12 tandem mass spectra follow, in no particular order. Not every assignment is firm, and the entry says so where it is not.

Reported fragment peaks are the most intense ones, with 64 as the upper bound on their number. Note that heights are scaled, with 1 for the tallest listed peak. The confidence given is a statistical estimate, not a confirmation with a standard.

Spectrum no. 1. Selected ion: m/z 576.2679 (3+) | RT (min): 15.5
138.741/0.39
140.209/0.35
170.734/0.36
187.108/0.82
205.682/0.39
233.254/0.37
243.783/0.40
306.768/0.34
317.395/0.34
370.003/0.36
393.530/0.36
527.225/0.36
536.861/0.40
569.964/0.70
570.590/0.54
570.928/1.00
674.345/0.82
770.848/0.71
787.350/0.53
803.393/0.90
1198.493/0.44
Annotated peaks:
mz,ion
187.108,y2
527.225,b8^2
570.590,parent-17^3
570.928,parent-17^3 13C
674.345,y6
770.848,b12^2
787.350,b6
803.393,y7
Candidate peptides: {"DYRHTNHETRTEPA": 0.90}

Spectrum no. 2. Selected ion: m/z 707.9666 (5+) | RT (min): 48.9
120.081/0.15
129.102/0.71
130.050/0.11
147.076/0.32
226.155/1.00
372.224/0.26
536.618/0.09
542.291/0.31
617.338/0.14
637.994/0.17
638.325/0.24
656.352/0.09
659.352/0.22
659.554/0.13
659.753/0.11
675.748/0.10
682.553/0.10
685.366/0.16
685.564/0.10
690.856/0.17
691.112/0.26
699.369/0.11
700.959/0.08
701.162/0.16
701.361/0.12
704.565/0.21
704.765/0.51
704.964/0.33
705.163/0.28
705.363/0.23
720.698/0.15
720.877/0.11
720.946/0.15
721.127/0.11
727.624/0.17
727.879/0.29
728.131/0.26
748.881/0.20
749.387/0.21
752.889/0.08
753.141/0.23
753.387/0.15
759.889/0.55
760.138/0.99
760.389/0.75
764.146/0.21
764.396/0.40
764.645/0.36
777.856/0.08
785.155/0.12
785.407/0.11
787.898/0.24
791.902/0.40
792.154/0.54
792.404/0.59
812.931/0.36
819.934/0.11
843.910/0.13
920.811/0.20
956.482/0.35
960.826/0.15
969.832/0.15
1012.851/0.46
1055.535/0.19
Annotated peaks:
mz,ion
120.081,immonium F
130.050,y1-17
147.076,y1
372.224,y3
542.291,b13^3
617.338,b15^3
637.994,y16^3
638.325,y16^3 13C
704.565,parent-17^5
704.765,parent-17^5 13C
704.964,parent-17^5 13C2
705.163,parent-17^5 13C3
748.881,b12^2
749.387,b12^2 13C
812.931,b13^2
843.910,y14^2
920.811,b23^3
956.482,y16^2
969.832,b24^3
1012.851,b25^3
1055.535,b26^3
Candidate peptides: {"DEWRPAERVTQKKPKDNLRPEGEFEQPKQ": 0.90}

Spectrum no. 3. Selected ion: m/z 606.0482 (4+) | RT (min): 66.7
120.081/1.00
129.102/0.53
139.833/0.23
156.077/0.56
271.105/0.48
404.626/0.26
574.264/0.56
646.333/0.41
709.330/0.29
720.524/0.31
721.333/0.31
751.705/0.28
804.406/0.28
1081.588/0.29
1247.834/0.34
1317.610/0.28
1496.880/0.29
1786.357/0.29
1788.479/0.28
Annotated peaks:
mz,ion
120.081,immonium F
156.077,y1
271.105,y2
574.264,y5
646.333,b5
709.330,y12^2
721.333,y6
804.406,b7
Candidate peptides: {"DQRVFTGTVTKTHNDFGFVDH": 0.90}

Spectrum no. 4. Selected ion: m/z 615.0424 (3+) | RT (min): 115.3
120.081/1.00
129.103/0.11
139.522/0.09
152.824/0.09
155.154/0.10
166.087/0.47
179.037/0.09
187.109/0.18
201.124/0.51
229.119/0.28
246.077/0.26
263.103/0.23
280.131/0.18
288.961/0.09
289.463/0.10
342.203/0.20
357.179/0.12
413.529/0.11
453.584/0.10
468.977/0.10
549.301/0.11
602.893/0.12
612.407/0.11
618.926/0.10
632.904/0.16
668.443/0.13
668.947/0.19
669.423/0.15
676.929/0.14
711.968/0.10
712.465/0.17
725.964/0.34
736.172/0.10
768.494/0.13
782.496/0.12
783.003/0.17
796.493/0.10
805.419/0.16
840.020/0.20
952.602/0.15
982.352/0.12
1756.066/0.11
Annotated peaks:
mz,ion
120.081,immonium F
166.087,y1
187.109,internal SV
201.124,a2
229.119,b2
263.103,y2-17
280.131,y2
342.203,b3
632.904,b11^2
725.964,b13^2
782.496,b14^2
783.003,b14^2 13C
952.602,b8
Candidate peptides: {"DLLLNRVKKLASVINF": 0.90}

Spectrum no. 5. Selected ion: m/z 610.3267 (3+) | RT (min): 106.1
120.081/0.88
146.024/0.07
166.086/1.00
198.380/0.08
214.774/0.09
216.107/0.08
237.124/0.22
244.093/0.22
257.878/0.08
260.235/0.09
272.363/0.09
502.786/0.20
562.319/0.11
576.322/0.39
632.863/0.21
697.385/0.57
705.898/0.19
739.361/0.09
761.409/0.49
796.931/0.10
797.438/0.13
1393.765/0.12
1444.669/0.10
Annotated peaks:
mz,ion
120.081,immonium F
166.086,y1
237.124,y2
244.093,b2
502.786,b9^2
576.322,b10^2
632.863,b11^2
697.385,b12^2
761.409,b13^2
796.931,b14^2
797.438,b14^2 13C
1393.765,b12
Candidate peptides: {"DQLGLHRLAFLEQAAF": 0.99}

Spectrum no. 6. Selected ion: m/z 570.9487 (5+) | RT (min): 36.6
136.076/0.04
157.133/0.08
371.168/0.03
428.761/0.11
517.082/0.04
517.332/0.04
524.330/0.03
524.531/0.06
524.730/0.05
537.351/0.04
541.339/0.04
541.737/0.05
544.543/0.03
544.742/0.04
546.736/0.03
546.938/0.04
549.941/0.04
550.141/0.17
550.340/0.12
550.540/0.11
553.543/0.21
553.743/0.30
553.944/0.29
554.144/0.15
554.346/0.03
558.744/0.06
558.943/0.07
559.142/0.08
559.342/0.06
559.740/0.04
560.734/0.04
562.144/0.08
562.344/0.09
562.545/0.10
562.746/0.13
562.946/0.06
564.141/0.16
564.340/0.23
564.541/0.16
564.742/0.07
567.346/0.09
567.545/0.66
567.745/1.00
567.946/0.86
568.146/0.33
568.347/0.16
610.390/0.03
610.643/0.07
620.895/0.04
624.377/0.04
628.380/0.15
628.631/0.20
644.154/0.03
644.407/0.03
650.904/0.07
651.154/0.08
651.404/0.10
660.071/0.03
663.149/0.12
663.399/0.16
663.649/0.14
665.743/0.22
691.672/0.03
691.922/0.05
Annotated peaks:
mz,ion
136.076,immonium Y
157.133,a2
371.168,y3
428.761,b7^2
537.351,b5
567.346,parent-18^5
567.545,parent-17^5
567.745,parent-17^5 13C
567.946,parent-17^5 13C2
568.146,parent-17^5 13C3
665.743,y16^3
Candidate peptides: {"AIRPVYRPTIVKKRTKRFIRHQS": 0.60, "other": 0.40}

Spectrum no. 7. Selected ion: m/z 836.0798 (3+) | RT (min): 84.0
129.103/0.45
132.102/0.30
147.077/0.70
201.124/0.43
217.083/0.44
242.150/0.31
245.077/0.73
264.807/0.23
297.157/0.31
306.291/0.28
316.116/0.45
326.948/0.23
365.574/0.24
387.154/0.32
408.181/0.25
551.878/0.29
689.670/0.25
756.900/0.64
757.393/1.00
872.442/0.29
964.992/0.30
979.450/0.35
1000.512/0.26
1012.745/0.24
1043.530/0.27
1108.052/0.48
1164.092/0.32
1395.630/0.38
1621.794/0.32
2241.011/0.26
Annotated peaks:
mz,ion
132.102,y1
201.124,y2-18
217.083,a2
242.150,internal IQ
245.077,b2
297.157,internal QPA
316.116,b3
387.154,b4
757.393,y8
979.450,b9
1395.630,b13
1621.794,b15
Candidate peptides: {"DEAATYTARPTSMIIQPAQGQGSL": 0.90}

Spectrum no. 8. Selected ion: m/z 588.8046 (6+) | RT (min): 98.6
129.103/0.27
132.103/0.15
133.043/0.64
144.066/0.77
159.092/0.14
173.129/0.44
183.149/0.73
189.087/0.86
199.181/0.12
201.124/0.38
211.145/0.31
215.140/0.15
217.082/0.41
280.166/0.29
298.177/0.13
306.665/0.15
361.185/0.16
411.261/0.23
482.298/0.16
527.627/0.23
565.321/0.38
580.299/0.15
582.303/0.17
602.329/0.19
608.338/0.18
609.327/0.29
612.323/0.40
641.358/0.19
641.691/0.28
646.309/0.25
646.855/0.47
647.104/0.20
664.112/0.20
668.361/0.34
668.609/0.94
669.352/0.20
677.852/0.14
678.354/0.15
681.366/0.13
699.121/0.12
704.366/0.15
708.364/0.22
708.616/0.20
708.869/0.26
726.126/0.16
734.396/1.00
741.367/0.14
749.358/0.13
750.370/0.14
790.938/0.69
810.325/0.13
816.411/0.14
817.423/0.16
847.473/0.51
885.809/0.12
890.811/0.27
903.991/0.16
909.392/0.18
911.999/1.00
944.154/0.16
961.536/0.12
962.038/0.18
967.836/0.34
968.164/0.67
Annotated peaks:
mz,ion
133.043,immonium C(cam)
189.087,a2
217.082,b2
280.166,internal PLS-18
298.177,internal PLS
306.665,y5^2
411.261,internal PLSL
482.298,internal PLSLA
527.627,y14^3
565.321,y15^3
608.338,y16^3
609.327,b6-18
612.323,y5
641.358,y17^3
641.691,y17^3 13C
677.852,y12^2
678.354,y12^2 13C
734.396,y13^2
741.367,y6
790.938,y14^2
847.473,y15^2
890.811,y24^3
911.999,y16^2
944.154,y25^3
961.536,y17^2
962.038,y17^2 13C
967.836,y26^3
968.164,y26^3 13C
Candidate peptides: {"DTPLSLAC[+57.0215]SGGRYEVVELILSRGANKEHRNVS": 0.90}

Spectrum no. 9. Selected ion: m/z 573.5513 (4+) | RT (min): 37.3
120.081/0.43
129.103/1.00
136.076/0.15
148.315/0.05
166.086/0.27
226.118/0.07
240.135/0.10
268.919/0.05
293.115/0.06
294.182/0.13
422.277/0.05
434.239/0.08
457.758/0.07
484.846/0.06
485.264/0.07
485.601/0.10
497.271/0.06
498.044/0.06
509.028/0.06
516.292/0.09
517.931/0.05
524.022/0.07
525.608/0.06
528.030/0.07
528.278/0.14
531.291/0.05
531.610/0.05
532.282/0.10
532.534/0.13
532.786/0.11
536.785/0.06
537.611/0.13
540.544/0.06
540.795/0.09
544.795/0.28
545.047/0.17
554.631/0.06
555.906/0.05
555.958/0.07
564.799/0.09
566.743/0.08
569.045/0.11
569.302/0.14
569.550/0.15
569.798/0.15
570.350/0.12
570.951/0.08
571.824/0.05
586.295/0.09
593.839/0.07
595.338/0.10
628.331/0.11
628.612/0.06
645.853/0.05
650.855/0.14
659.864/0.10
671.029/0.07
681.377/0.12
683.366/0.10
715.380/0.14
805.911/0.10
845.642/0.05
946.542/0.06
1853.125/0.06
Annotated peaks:
mz,ion
120.081,immonium F
136.076,immonium Y
166.086,y1
226.118,b2-18
294.182,y2
422.277,y3
457.758,b7^2
531.291,b8^2
537.611,b12^3
544.795,y16^4
545.047,y16^4 13C
569.045,parent-18^4
569.302,parent-17^4
569.550,parent-17^4 13C
569.798,parent-17^4 13C2
595.338,b9^2
650.855,b10-18^2
659.864,b10^2
681.377,y5
683.366,y15^3
805.911,b12^2
Candidate peptides: {"DKKRKEEFKEYEMQKKF": 0.98}

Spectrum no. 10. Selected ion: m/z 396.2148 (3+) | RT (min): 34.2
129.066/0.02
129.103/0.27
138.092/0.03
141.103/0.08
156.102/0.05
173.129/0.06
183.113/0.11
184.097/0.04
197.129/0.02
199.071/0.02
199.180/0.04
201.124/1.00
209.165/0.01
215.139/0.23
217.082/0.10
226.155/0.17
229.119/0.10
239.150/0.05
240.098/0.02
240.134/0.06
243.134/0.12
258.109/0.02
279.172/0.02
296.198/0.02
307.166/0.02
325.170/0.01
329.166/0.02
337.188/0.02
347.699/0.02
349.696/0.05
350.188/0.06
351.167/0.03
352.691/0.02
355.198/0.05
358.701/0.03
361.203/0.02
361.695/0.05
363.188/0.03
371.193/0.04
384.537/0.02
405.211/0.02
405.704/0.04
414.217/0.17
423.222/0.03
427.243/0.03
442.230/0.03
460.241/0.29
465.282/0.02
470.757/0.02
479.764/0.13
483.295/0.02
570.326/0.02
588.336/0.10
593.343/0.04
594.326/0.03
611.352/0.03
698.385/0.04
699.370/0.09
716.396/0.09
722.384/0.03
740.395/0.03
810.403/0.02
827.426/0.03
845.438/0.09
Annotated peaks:
mz,ion
201.124,a2
215.139,internal LE-28
217.082,y2-18
226.155,internal KP
229.119,b2
240.098,internal EQ-18
243.134,internal LE
258.109,internal EQ
349.696,y6-18^2
350.188,y6-17^2
355.198,b6-18^2
358.701,y6^2
363.188,y3
371.193,internal LEQ
414.217,y7-18^2
423.222,y7^2
442.230,y4-18
460.241,y4
470.757,y8-18^2
479.764,y8^2
483.295,internal KPKE
570.326,y5-18
588.336,y5
698.385,y6-18
699.370,y6-17
716.396,y6
827.426,y7-18
845.438,y7
Candidate peptides: {"DLLEQKPKES": 0.99}

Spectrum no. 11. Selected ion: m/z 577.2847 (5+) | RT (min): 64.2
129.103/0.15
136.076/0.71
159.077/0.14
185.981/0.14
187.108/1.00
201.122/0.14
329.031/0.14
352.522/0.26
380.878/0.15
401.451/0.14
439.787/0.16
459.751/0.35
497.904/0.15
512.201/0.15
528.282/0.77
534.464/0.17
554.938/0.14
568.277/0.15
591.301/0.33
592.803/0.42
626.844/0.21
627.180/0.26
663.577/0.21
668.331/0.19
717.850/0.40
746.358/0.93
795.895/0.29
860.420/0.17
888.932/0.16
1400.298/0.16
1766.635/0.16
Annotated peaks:
mz,ion
136.076,immonium Y
187.108,a2
352.522,y9^3
459.751,y8^2
497.904,y13^3
528.282,y9^2
534.464,y22^5
592.803,y10^2
717.850,y12^2
746.358,y13^2
795.895,y14^2
Candidate peptides: {"DVYKRVWC[+57.0215]GQVGSYEHMNVVSRRG": 0.90}

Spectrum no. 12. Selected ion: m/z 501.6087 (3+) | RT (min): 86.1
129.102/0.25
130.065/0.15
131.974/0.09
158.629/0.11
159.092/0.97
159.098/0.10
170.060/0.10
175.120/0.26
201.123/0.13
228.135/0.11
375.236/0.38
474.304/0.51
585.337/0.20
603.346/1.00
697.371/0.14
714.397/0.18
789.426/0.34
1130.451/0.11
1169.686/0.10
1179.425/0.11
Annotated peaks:
mz,ion
159.092,immonium W
175.120,y1
201.123,internal SI
228.135,internal NL
375.236,y3
474.304,y4
585.337,y5-18
603.346,y5
697.371,b6-17
714.397,b6
789.426,y6
Candidate peptides: {"MKNLNLWEVSIR": 0.90}

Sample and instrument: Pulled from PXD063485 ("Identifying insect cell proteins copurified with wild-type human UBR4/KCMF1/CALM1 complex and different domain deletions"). The biological source of the sample is Trichoplusia ni. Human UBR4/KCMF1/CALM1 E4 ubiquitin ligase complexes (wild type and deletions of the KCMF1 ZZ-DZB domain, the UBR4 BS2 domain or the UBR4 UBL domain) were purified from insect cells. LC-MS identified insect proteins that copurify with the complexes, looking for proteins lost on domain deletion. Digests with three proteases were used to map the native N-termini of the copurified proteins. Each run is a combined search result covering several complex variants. Conditions of this sample: strain: High Five cells; material: purified recombinant human UBR4/KCMF1/CALM1 complex with copurified insect proteins; extract: HisTrap affinity and size-exclusion purification. The digest was prepared with Asp-N. MS/MS on Orbitrap Exploris 480, fragmentation by HCD.